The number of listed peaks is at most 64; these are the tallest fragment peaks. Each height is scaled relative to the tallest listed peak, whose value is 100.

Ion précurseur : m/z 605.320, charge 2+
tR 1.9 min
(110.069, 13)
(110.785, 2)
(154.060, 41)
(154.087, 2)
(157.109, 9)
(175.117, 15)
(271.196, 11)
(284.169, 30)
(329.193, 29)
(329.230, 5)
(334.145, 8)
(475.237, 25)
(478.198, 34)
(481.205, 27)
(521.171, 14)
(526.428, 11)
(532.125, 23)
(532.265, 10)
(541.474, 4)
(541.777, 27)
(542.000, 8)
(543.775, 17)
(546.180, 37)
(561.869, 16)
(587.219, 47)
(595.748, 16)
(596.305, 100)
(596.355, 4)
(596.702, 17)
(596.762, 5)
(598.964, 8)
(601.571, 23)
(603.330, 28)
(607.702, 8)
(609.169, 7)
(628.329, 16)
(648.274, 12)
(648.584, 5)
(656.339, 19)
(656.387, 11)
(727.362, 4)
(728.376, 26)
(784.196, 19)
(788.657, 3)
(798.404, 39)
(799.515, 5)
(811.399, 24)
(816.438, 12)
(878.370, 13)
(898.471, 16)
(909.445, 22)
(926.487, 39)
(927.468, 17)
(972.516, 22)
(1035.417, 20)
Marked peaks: 284.17 y2, 811.40 y7, 656.34 b5, 727.36 b6, 798.40 b7, 532.27 b9(2+), 909.45 b8-17, 596.31 precursor-18(2+), 110.07 H immonium
Peptide: RLEEQAAQHK 0.99
PTMs: none
Theoretical neutral mass: 1208.6262 Da
Bond coverage: 6 of 9
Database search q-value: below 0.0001
Protein: Plectin (PLEC, Q15149)
Taxon: Homo sapiens

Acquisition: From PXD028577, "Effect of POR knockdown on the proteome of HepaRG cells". Organism of origin: Homo sapiens. Conditions of this sample: strain: HepaRG; material: differentiated HepaRG cells; genotype: vector control. Enzymatic digestion was performed using trypsin. Instrument for these spectra: 6550 iFunnel Q-TOF LC/MS.